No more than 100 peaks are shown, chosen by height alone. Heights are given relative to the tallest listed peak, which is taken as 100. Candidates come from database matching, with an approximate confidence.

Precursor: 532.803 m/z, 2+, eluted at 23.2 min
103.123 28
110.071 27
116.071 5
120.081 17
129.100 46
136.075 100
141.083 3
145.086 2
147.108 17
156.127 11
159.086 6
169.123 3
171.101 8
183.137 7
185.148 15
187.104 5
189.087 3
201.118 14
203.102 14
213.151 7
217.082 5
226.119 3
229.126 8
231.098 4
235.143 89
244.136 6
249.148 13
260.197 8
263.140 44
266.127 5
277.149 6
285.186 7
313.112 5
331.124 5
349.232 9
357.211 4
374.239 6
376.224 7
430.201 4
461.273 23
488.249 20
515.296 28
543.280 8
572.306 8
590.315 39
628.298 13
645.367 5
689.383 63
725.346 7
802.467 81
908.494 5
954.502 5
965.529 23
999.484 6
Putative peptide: VYLVESNLK (very strong)
Modifications: none
Theoretical neutral mass: 1063.5914 Da
Bond coverage: 7 of 8
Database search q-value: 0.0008
Neutral mass: 1063.591 Da
Order taken from the database: L8-K9
Annotated peaks: 260.20 -> y2 | 374.24 -> y3 | 461.27 -> y4 | 590.32 -> y5 | 689.38 -> y6 | 802.47 -> y7 | 965.53 -> y8 | 263.14 -> b2 | 376.22 -> b3 | 357.21 -> y3-NH3 | 572.31 -> y5-H2O | 235.14 -> a2 | 189.09 -> int. ES-CO | 217.08 -> int. ES | 313.11 -> int. ESN-H2O | 331.12 -> int. ESN | 136.08 -> immonium Y

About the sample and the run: Digested with trypsin.